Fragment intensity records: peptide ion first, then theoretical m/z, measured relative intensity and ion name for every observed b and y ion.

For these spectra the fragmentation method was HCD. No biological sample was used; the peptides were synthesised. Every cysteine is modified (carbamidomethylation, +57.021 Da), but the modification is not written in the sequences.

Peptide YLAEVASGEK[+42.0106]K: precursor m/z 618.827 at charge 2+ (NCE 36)
147.113 7 y1
277.155 98 b2
317.218 92 y2
348.192 30 b3
446.261 11 y3
477.234 11 b4
503.282 42 y4
576.303 1 b5
590.314 74 y5
661.352 100 y6
760.420 52 y7
889.463 33 y8
960.500 99 y9
1073.584 9 y10

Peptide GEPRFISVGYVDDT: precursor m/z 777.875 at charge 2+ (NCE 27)
120.066 25 y1
187.071 19 b2
235.092 60 y2
350.119 30 y3
440.225 12 b4
443.743 2 b8++
449.188 36 y4
472.253 15 b9++
553.785 37 b10++
587.294 11 b5
603.319 10 b11++
612.251 8 y5
660.833 5 b12++
669.273 14 y6
684.843 22 y12++
700.378 68 b6
718.346 6 b13++
768.341 7 y7
787.410 29 b7
855.373 10 y8
886.478 77 b8
943.500 57 b9
1106.563 100 b10
1205.631 58 b11
1320.658 24 b12
1368.679 10 y12
1435.685 4 b13

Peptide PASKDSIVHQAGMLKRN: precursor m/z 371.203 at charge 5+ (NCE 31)
133.061 4 y1
169.097 25 b2
192.616 5 b4++
250.129 18 b5++
256.129 14 b3
265.674 12 y4++
289.162 39 y2
331.194 10 y5++
352.191 31 y9+++
355.189 12 b10+++
359.705 28 y6++
384.224 11 b4
385.213 18 y10+++
395.224 28 y7++
397.875 9 b12+++
417.257 100 y3
422.908 4 y11+++
451.919 7 y12+++
459.253 21 y8++
468.251 11 b9++
490.261 6 y13+++
499.251 5 b5
527.782 63 y9++
530.341 65 y4
532.280 5 b10++
532.959 6 y14+++
577.317 25 y10++
586.283 4 b6
596.309 15 b12++
661.381 9 y5
699.367 13 b7
718.403 37 y6
734.888 9 y13++
789.440 31 y7
798.436 6 b8
917.499 28 y8

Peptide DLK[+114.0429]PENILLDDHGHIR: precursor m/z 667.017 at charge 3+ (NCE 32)
175.119 31 y1
229.118 14 b2
425.262 8 y3
471.256 95 b3
481.744 9 y8++
482.283 16 y4
619.342 58 y5
651.849 15 y11++
716.371 16 y12++
734.369 24 y6
764.897 100 y13++
849.396 49 y7
885.966 11 y14++
962.480 65 y8
1075.564 60 y9
1188.648 15 y10

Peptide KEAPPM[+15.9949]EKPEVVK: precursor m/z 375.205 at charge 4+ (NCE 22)
147.113 11 y1
213.621 4 b4++
246.181 9 y2
258.145 3 b2
262.147 15 b5++
286.176 3 y5++
329.182 68 b3
335.665 4 b6++
345.250 5 y3
350.224 5 y6++
358.195 11 y9+++
390.546 23 y10+++
414.745 24 y7++
426.235 58 b4
464.234 2 b8++
474.292 1 y4
488.263 100 y8++
523.287 2 b5
536.789 94 y9++
571.345 25 y5
577.282 5 b10++
585.315 6 y10++
626.816 2 b11++
699.440 3 y6
828.483 3 y7

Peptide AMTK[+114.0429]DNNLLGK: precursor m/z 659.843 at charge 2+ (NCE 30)
147.113 21 y1
203.085 31 b2
204.134 100 y2
304.133 10 b3
317.218 45 y3
430.302 7 y4
508.280 20 y8++
544.345 6 y5
546.270 6 b4
558.804 88 y9++
624.324 14 y10++
658.388 25 y6
661.297 6 b5
773.415 74 y7
889.383 6 b7
1015.553 38 y8
1115.551 13 b9
1116.601 49 y9

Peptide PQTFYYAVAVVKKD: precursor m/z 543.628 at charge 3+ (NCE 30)
134.045 9 y1
226.119 27 b2
262.140 27 y2
294.689 12 y5++
327.166 18 b3
330.208 28 y6++
379.742 25 y7++
390.235 36 y3
415.261 8 y8++
474.235 17 b4
489.303 40 y4
496.792 5 y9++
578.324 5 y10++
588.372 47 y5
637.298 59 b5
651.858 5 y11++
659.409 100 y6
702.382 18 y12++
758.477 32 y7
766.411 7 y13++
800.361 40 b6
829.514 20 y8
871.398 47 b7
970.467 6 b8
992.578 8 y9
1041.504 3 b9
1155.641 4 y10

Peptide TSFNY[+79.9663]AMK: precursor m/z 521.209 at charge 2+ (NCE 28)
147.113 12 y1
189.087 29 b2
278.153 6 y2
349.190 8 y3
427.169 23 y6++
450.198 1 b4
470.685 8 y7++
592.220 20 y4
693.228 1 b5
706.263 64 y5
764.265 1 b6
853.331 100 y6
940.363 33 y7

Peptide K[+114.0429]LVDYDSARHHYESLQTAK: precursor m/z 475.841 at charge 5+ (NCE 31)
147.113 36 y1
218.150 14 y2
319.198 16 y3
356.229 48 b2
447.256 12 y4
455.298 4 b3
457.237 6 y11+++
470.243 9 y8++
509.927 12 y13+++
538.772 13 y9++
548.269 7 y14+++
560.340 5 y5
576.941 4 b13+++
602.624 29 y15+++
605.952 7 b14+++
607.302 8 y10++
640.966 100 y16+++
647.372 12 y6
673.989 19 y17+++
720.871 7 y12++
764.387 20 y13++
776.415 14 y7
821.900 29 y14++
903.432 7 y15++
939.478 15 y8
960.945 7 y16++

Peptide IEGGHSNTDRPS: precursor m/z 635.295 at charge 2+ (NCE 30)
203.103 14 y2
243.134 18 b2
359.204 18 y3
457.210 32 y8++
485.720 14 y9++
494.236 18 b5
514.231 100 y10++
534.247 14 b10++
575.278 14 y5
578.753 55 y11++
581.268 9 b6
689.321 23 y6
776.353 55 y7
911.385 9 b9
913.412 9 y8
1027.455 41 y10
1156.498 9 y11

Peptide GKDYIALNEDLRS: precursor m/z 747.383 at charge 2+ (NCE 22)
186.124 35 b2
262.151 8 y2
301.151 27 b3
375.235 71 y3
464.214 30 b4
490.262 8 y4
560.269 3 b10++
577.298 53 b5
619.305 11 y5
648.335 26 b6
694.862 41 b12++
718.873 6 y12++
733.348 48 y6
761.419 31 b7
846.432 40 y7
875.462 5 b8
917.469 100 y8
1004.505 4 b9
1030.553 32 y9
1119.532 34 b10
1193.616 16 y10
1232.616 4 b11
1308.643 27 y11

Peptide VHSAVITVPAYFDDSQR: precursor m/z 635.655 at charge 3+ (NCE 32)
175.119 13 y1
237.135 19 b2
303.178 2 y2
324.167 8 b3
354.706 7 b7++
390.210 29 y3
395.204 19 b4
404.240 2 b8++
465.701 5 y7++
494.272 56 b5
505.237 31 y4
549.746 70 y9++
599.280 1 y10++
607.356 30 b6
620.263 50 y5
708.404 35 b7
767.332 69 y6
807.472 28 b8
930.395 79 y7
975.562 5 b10
1001.432 48 y8
1098.485 100 y9
1197.553 2 y10